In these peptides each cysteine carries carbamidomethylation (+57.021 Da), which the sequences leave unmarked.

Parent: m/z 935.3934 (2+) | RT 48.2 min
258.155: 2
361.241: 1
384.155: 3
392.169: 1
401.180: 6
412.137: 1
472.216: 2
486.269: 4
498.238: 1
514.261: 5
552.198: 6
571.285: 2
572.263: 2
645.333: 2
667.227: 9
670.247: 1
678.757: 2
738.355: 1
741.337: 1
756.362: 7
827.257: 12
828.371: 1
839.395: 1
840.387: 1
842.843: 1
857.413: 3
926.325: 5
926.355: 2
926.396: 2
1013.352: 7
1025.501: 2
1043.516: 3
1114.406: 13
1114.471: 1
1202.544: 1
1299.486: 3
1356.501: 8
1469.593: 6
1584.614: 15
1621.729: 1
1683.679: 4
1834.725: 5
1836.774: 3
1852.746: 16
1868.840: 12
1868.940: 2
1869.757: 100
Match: WVDLGGQTSVCDCCGR
Conf.: 90%
Modified residues: only the fixed ones
Mass error: +6.3 ppm
Intensity explained: 79%
Bonds covered: 12 of 15
Measured neutral mass: 1868.772 Da
Order not fixed by the main ion series: G6-Q7, C14-R16
Identified fragments:
y3 +CGR 392.169
y4 +C 552.198
y5 +D 667.227
y6 +C 827.257
y7 +V 926.325
y8 +S 1013.352
y9 +T 1114.406
y11 +GQ 1299.486
y12 +G 1356.501
y12^2 678.757
y13 +L 1469.593
y14 +D 1584.614
y15 +V 1683.679
b3 +WVD 401.180
b4 +L 514.261
b5 +G 571.285
b7 +GQ 756.362
b8 +T 857.413
b10 +SV 1043.516
y12-NH3^2 670.247
b7-H2O 738.355
b8-H2O 839.395
b8-NH3 840.387
b10-H2O 1025.501
a2 258.155
a4 486.269
prec 1869.757

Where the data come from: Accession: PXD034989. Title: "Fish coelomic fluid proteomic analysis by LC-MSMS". The proteins were cleaved with trypsin. Measurements were performed with timsTOF Pro as the instrument.